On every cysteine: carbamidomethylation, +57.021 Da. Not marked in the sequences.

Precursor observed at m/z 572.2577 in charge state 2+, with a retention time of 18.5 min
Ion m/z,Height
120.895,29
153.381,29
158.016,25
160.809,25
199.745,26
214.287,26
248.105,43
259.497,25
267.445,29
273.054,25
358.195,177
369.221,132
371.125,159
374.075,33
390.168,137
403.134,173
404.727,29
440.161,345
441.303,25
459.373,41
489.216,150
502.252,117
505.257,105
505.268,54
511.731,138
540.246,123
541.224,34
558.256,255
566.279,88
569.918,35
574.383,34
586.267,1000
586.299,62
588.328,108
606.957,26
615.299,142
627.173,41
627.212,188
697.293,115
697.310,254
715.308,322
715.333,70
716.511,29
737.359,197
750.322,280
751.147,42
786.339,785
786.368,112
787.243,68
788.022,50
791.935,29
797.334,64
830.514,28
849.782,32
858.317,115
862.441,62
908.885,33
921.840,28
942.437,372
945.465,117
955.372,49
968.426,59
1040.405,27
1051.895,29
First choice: NSGVAEPVY[Phospho]K
Match confidence: secure
Mods: phosphorylation on Y9
Formula: C47H75N12O19P
Calculated monoisotopic mass: 1142.5009 Da
Error: -0.1 ppm
Intensity explained: 49%
Bonds covered: 5 of 9
Protein: Meiosis regulator and mRNA stability factor 1 (MARF1, Q9Y4F3)
Location: 691-700
Species: Homo sapiens
Neutral mass: 1142.501 Da
Labelled peaks: 440.161 = int. PVY[Phospho]; 489.216 = y3; 540.246 = b6-H2O; 541.224 = b6-NH3; 558.256 = b6; 586.267 = y4; 697.293 = y5-H2O; 715.308 = y5; 737.359 = b8-NH3; 786.339 = y6; 942.437 = y8

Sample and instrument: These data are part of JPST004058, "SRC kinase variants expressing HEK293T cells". Species of origin: Homo sapiens. The sample: strain: HEK293T; material: cell lysate; extract: TiO2 phosphopeptide enrichment. Proteolytic enzyme: trypsin.